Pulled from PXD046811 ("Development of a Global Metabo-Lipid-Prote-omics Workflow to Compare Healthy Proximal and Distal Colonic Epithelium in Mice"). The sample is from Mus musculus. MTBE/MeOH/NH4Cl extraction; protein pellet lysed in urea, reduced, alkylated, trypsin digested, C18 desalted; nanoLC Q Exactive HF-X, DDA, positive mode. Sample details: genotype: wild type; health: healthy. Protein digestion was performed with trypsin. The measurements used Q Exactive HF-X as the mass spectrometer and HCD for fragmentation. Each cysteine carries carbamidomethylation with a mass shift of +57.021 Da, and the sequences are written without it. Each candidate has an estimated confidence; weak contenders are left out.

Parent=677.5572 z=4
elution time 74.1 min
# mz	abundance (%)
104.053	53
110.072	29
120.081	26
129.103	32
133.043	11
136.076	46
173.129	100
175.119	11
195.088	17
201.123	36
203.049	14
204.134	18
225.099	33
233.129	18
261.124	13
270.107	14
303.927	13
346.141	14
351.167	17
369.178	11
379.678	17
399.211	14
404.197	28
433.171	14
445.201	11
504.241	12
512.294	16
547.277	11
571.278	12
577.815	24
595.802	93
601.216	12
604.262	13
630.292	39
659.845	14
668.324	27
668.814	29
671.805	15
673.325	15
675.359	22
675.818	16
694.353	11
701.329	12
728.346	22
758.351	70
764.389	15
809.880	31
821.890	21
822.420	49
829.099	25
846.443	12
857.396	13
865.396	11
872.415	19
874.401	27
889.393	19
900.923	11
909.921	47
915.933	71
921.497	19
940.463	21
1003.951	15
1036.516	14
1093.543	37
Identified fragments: y6 601.216, y12++ 671.805, y13++ +L 728.346, y14++ +Y 809.880, y15++ +E 874.401, y16++ +A 909.921, y18++ +GM 1003.951, b4 404.197, b6 +PE 630.292, b7 +A 701.329, b7++ 351.167, b8 +G 758.351, b8++ 379.678, b9 +M 889.393, b9++ 445.201, y15-H2O++ 865.396, b8-CH4SO 694.353, int APEA 369.178, imm M 104.053, imm H 110.072, imm F 120.081, imm Y 136.076
Candidates, best first: {"KM[Oxidation]GAPEAGMAEYLFDKHTLGHGDES": 0.90}
Modifications: oxidation on M2
Formula: C116H175N31O40S2
Precursor mass error: -2.1 ppm
Explained intensity: 36%
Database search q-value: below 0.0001
Protein match: Ferritin heavy chain (Fth1, P09528)
Protein positions: 158-182
Taxon: Mus musculus
Precursor neutral mass: 2706.200 Da
Residues the ladder does not order: K1-A4, P5-E6, F14-L19, G20-S25